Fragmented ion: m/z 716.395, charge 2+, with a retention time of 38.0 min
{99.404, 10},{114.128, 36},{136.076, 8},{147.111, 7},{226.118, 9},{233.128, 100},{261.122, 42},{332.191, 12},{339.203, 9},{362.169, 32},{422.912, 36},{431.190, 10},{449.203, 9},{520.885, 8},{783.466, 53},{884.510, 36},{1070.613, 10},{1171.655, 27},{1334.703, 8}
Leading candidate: PYTSVTPQIINAK [99%]
Formula: C65H106N16O20
Intensity explained: 79%
Bonds covered: 7 of 12
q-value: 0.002
Specificity: one end was not made by the enzyme
Matched peaks: 233.13 = a2 | 783.47 = y7 | 261.12 = b2 | 884.51 = y8 | 362.17 = b3 | 1171.66 = y11 | 332.19 = y3 | 431.19 = b4-H2O | 1070.61 = y10 | 339.20 = internal PQI | 226.12 = internal PQ | 449.20 = b4 | 136.08 = imm(Y) | 147.11 = y1

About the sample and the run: The origin of the sample is Xenopus laevis. Digestion: trypsin. What were the spectra measured on? Q Exactive Plus.